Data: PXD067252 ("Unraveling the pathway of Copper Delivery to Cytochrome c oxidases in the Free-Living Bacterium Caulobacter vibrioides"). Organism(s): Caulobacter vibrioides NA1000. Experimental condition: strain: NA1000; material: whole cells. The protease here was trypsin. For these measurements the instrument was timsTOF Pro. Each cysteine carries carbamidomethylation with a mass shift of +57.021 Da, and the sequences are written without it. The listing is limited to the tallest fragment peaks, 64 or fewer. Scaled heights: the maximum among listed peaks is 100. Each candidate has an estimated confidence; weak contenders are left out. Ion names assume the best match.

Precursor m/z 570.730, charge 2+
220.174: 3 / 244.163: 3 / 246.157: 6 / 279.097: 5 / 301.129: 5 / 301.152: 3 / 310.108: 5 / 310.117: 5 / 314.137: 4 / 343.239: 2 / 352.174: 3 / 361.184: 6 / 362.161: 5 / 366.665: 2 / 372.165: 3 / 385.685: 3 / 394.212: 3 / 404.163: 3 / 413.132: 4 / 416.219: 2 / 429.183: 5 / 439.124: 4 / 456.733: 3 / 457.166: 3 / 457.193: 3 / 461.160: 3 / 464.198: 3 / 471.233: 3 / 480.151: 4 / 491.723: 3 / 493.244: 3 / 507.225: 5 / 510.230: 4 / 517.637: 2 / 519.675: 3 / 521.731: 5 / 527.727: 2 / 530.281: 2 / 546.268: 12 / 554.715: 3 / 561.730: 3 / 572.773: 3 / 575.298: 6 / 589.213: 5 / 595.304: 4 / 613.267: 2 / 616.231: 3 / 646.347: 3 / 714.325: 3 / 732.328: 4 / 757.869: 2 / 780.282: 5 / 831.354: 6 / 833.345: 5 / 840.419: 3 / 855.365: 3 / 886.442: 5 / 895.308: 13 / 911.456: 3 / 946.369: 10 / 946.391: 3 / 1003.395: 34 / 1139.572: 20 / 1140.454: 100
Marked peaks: {"p": 1140.45, "y8": 1003.40, "b7": 895.31, "y7": 946.37, "y6": 831.35, "y3": 361.18, "y2": 246.16, "b3": 310.12, "y4-NH3": 507.23, "b6": 780.28, "p-H2O²⁺": 561.73}
Proposed sequence: HGDFCYDAR [very high, 99%]
Modifications: only the fixed ones; Molecular formula: C48H65N15O16S; Monoisotopic mass: 1139.4454 Da; Intensity explained: 49%; Backbone bonds with an ion: 5 of 8; Protein match: PF03932 family protein CutC (cutC, B8GZC1)